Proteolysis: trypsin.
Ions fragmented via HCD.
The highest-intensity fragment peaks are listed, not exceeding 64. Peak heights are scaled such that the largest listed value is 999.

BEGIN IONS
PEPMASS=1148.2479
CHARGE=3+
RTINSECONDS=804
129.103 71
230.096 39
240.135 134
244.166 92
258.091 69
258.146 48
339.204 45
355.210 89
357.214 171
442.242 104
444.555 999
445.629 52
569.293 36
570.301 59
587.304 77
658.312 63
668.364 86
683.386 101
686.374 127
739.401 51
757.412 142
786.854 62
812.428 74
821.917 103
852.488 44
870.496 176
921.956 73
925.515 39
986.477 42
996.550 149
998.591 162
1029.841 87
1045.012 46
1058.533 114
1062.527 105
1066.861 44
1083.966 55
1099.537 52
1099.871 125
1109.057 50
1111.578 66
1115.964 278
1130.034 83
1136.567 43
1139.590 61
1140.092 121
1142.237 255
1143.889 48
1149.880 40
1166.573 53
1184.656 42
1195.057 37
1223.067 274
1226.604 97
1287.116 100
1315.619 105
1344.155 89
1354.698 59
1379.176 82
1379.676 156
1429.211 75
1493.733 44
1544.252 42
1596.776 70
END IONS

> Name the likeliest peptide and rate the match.
EKVTEVALKGEGTEEAEC(cam)KKDDALELQSHAK (very strong, 99%)

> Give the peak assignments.
355.210 -> y3, 442.242 -> y4, 570.301 -> y5, 683.386 -> y6, 812.428 -> y7, 925.515 -> y8, 996.550 -> y9, 1111.578 -> y10, 1226.604 -> y11, 1354.698 -> y12, 821.917 -> y14++, 921.956 -> y16++, 986.477 -> y17++, 1130.034 -> y20++, 1223.067 -> y22++, 1287.116 -> y23++, 1379.176 -> y25++, 1062.527 -> y29+++, 258.146 -> b2, 357.214 -> b3, 587.304 -> b5, 686.374 -> b6, 757.412 -> b7, 870.496 -> b8, 998.591 -> b9, 1184.656 -> b11, 1045.012 -> b19++, 1109.057 -> b20++, 1166.573 -> b21++, 129.103 -> y1-H2O, 240.135 -> b2-H2O, 339.204 -> b3-H2O, 569.293 -> b5-H2O, 668.364 -> b6-H2O, 739.401 -> b7-H2O, 852.488 -> b8-H2O, 1142.237 -> prec-H2O+++, 1379.676 -> y25++ 13C